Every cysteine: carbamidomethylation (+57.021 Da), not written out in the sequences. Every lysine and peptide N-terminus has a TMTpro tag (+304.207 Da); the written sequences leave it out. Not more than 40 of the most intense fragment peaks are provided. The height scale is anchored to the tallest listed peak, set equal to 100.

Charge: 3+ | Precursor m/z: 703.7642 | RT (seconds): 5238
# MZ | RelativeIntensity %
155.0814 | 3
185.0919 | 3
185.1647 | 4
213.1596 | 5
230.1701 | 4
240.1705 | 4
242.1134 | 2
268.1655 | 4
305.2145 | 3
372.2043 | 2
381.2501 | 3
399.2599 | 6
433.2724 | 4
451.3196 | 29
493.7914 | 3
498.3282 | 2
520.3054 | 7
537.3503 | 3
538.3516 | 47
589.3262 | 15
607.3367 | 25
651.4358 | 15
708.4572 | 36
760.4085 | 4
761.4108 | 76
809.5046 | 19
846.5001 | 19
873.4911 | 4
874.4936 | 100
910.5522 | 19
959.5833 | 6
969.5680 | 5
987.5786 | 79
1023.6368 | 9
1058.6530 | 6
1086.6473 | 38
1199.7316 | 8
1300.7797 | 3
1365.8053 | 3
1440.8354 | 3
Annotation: y1 +K at 451.3196; y2 +S at 538.3516; y3 +L at 651.4358; y4 +G at 708.4572; y5 +T at 809.5046; y6 +T at 910.5522; y7 +L at 1023.6368; b2 +GA at 433.2724; b3 +S at 520.3054; b4 +S at 607.3367; b6 +PG at 761.4108; b7 +I at 874.4936; b8 +L at 987.5786; b9 +V at 1086.6473; b10 +L at 1199.7316; b11 +T at 1300.7797; b4-H2O at 589.3262; b8-H2O at 969.5680; b13-H2O at 1440.8354; a7 at 846.5001; a8 at 959.5833; a9 at 1058.6530; int(PG) at 155.0814; int(SP) at 185.0919; int(LV-CO) at 185.1647; int(LV) at 213.1596; int(SPG) at 242.1134; int(PGI) at 268.1655; int(PGIL) at 381.2501; intact tag at 305.2145
Best candidate: GASSPGILVLTTGLSK
Conf.: very high
PTMs: only the fixed ones; Elemental formula: C82[13C]14H167N19[15N]4O28; Theoretical neutral mass: 2108.2702 Da; Precursor error: +0.3 ppm; Bond coverage: 13 of 15; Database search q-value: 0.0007; Protein: Rho guanine nucleotide exchange factor 7 (Arhgef7, O55043); Protein positions: 212-227; Residues whose order the peaks leave open: G1-A2, P5-G6

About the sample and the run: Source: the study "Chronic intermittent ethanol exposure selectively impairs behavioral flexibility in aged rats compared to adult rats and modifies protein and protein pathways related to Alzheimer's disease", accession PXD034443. The biological material was derived from Rattus norvegicus. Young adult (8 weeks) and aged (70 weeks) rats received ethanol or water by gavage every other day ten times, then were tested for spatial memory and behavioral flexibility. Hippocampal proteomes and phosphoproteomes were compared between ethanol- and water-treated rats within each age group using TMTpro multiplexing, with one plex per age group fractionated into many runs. Recorded for this sample: material: hippocampus; time: young adult (8 weeks old at start); tmt mix: ethanol gavage and water gavage rats; fraction: 20. Cleaved with trypsin. The data come from Q Exactive HF.